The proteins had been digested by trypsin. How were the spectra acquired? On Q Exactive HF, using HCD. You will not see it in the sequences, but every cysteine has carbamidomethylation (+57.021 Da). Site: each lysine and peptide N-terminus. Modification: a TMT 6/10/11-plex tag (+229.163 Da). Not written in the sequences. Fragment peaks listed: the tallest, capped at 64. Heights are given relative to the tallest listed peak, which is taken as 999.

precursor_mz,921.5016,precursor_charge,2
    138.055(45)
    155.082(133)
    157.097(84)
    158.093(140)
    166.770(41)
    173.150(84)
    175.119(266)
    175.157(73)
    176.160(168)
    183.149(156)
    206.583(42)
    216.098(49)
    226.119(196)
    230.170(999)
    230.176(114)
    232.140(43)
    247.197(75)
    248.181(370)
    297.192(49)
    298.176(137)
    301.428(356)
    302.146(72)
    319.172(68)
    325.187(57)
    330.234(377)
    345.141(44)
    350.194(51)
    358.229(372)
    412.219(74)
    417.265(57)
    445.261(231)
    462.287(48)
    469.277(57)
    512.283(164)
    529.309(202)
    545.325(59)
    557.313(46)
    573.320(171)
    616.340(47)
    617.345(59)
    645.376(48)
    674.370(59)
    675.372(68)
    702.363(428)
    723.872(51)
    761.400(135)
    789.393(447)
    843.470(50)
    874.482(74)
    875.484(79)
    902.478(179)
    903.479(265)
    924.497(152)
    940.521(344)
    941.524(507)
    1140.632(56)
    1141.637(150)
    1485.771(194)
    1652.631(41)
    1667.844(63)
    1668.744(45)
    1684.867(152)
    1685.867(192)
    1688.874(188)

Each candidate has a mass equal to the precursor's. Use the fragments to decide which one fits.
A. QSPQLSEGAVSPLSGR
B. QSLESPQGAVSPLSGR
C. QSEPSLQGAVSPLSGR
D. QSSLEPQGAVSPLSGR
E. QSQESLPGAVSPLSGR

E. Matches (b and y ions) = 8 for A, 8 for B, 8 for C, 9 for D and 14 for E.

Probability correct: 99%
Assigned peaks: 175.119 y1 | 232.140 y2 | 319.172 y3 | 529.309 y5 | 616.340 y6 | 843.470 y9 | 940.521 y10 | 1140.632 y12 | 358.229 b1 | 445.261 b2 | 573.320 b3 | 702.363 b4 | 789.393 b5 | 902.478 b6 | 158.093 y1-NH3 | 302.146 y3-NH3 | 512.283 y5-NH3 | 330.234 a1 | 417.265 a2 | 545.325 a3 | 674.370 a4 | 761.400 a5 | 874.482 a6 | 226.119 int(PGA) | 298.176 int(SLP) | 325.187 int(PGAV) | 345.141 int(SQE) | 412.219 int(PGAVS) | 230.170 cleaved tag | 875.484 a6 iso1